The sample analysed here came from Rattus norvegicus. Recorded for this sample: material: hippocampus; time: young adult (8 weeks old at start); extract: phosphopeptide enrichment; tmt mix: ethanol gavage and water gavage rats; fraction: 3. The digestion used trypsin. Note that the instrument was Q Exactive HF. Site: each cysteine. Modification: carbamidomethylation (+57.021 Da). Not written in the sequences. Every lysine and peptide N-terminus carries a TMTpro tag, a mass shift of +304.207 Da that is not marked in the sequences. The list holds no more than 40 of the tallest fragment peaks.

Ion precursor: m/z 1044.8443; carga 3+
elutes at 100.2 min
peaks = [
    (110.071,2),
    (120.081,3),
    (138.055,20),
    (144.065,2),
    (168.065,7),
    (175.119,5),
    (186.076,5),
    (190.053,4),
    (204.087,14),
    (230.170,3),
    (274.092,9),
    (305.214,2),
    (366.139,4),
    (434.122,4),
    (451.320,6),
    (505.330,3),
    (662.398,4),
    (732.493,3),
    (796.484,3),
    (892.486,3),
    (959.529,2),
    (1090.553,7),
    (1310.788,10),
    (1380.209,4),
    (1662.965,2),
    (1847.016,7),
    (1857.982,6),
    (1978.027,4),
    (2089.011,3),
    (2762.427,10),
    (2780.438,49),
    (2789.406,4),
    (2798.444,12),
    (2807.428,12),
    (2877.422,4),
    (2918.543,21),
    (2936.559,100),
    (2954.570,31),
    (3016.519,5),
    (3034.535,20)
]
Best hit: SLPELDRDKS(+79.97)DS(+79.97)ETEGLVFAR
Match probability: 90%
PTMs: phosphorylation on S10 and phosphorylation on S12; Chemical formula: C116[13C]14H214N30[15N]4O50P2; Mass error: +1.2 ppm; Matched intensity: 10%; Bonds covered: 6 of 20; Protein's organism: Rattus norvegicus; Order taken from the database: S1-L2, P3-D6, R7-K9, S10-E13, T14-E15, G16-A20
Ions assigned: 1090.553: y10-H3PO4, 1847.016: b11-H3PO4, 175.119: y1, 662.398: y6, 2789.406: b19-H3PO4, 505.330: b2, 120.081: F immonium, 892.486: y8, 305.214: intact tag, 1662.965: b9, 959.529: b6